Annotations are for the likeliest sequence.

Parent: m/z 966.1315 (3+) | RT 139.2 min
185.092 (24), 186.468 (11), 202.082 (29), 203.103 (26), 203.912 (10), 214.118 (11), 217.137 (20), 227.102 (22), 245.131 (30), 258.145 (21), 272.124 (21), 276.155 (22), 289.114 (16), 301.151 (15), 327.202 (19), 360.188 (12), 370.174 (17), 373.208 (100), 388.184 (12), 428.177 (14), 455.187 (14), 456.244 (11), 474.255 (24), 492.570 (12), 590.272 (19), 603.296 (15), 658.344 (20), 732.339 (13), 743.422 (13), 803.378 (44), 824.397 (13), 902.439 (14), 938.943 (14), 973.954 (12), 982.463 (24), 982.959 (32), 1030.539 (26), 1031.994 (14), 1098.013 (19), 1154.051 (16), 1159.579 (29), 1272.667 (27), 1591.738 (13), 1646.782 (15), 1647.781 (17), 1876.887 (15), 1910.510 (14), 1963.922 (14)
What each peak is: b2-H2O at 185.09, internal SN at 202.08, b2 at 203.10, internal NV at 214.12, internal LM-CO at 217.14, internal PE at 227.10, internal LM at 245.13, y2-H2O at 258.15, b3-H2O at 272.12, y2 at 276.16, internal SSN at 289.11, internal SNV at 301.15, internal NVL at 327.20, y3 at 373.21, internal SSNV at 388.18, y4-H2O at 456.24, y4 at 474.26, b6 at 590.27, y5 at 603.30, y6 at 732.34, y7 at 803.38, y8 at 902.44, y17(2+) at 938.94, y18-NH3(2+) at 973.95, y18(2+) at 982.46, y18(2+) isotope at 982.96, y9 at 1030.54, y19(2+) at 1031.99, y21(2+) at 1154.05, y10 at 1159.58, y11 at 1272.67, y15 at 1646.78, y15 isotope at 1647.78, y17 at 1876.89, y18 at 1963.92
Leading candidate: TTSSNVLMVSTEGGMEIEKVAEETPEK (secure, 99%)
Mods: none
Calculated mass: 2895.3729 Da
Mass error: -0.1 ppm
Bond coverage: 16 of 26
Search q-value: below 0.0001
Organism: Chlorobaculum tepidum
Order not shown by the fragments: S3-V6, L7-M8, T11-E12, G13-E16, E26-K27

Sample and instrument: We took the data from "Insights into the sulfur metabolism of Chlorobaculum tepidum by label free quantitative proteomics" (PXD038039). The sample material stems from Chlorobaculum tepidum TLS. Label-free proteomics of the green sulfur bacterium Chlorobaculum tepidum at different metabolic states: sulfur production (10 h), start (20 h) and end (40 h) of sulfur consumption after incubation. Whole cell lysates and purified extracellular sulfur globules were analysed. Conditions of this sample: material: whole cell lysate; time: 40 hours post incubation. The proteins underwent trypsin digestion. Precursor fragmentation: HCD.